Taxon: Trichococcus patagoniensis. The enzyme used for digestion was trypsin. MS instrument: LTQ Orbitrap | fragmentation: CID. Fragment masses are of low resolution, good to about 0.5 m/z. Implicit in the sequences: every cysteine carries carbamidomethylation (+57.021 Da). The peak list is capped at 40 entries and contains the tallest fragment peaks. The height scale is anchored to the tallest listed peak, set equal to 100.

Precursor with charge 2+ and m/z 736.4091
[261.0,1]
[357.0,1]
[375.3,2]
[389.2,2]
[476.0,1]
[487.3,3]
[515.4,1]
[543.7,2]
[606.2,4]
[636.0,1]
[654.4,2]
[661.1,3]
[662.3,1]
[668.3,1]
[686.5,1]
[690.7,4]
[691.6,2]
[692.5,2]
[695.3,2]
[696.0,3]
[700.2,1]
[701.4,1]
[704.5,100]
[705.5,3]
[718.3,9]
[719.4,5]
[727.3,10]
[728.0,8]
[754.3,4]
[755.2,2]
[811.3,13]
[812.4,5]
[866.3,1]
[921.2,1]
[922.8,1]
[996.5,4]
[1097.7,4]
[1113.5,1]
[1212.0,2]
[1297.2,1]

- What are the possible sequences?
  M(+15.99)LNTGKGPAVQALR
Confidence: high

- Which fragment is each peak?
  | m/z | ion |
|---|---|
| 811.3 | y8 |
| 727.3 | precursor-H2O(2+) |
| 718.3 | b7 |
| 719.4 | b7 M+1 |
| 812.4 | y8 M+1 |
| 996.5 | y10 |
| 606.2 | y12(2+) |
| 1097.7 | y11 |
| 754.3 | y7 |
| 661.1 | b6 |
| 487.3 | y4 |
| 755.2 | y7 M+1 |
| 662.3 | b6 M+1 |

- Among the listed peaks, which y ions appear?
  y4, y7, y8, y10, y11 and y12.

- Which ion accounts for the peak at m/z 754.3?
  m/z 754.3 = y7; the last 7 residues (PAVQALR), charge 1+.

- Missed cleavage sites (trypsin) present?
  The enzyme failed to cut after K6, giving a count of 1.

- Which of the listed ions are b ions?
  b6 and b7.